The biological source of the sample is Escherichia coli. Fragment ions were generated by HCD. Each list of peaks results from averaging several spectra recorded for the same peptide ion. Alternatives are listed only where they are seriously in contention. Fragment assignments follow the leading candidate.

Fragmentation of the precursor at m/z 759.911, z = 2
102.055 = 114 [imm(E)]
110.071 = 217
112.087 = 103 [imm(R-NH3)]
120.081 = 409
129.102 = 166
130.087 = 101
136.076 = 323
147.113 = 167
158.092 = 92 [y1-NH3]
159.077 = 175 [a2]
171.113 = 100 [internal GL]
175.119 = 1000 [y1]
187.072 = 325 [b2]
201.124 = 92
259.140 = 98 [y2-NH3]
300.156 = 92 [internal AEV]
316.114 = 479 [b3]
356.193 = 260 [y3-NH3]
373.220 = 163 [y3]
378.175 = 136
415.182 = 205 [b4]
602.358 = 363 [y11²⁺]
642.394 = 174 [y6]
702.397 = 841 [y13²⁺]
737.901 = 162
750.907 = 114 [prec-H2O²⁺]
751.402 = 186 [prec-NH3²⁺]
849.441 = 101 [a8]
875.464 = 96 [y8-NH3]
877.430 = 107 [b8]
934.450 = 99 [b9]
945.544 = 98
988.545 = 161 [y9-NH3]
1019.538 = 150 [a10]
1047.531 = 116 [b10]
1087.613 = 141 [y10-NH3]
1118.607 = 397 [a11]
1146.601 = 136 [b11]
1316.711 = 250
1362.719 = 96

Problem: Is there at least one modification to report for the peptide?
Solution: Yes, report a sodium ion in place of a proton on E8.

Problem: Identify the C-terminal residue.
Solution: Arginine, i.e. R.

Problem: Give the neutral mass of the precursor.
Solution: A neutral mass of 1517.807 Da follows from (m/z − 1.00728) × 2.

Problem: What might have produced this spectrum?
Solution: DAEVVLVEGLVPTR and a sodium ion in place of a proton (+21.982 Da), position not fixed by the fragments
ID confidence: near certain

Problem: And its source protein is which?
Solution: Phosphate acetyltransferase (pta, P0A9M8), residues 101 to 114.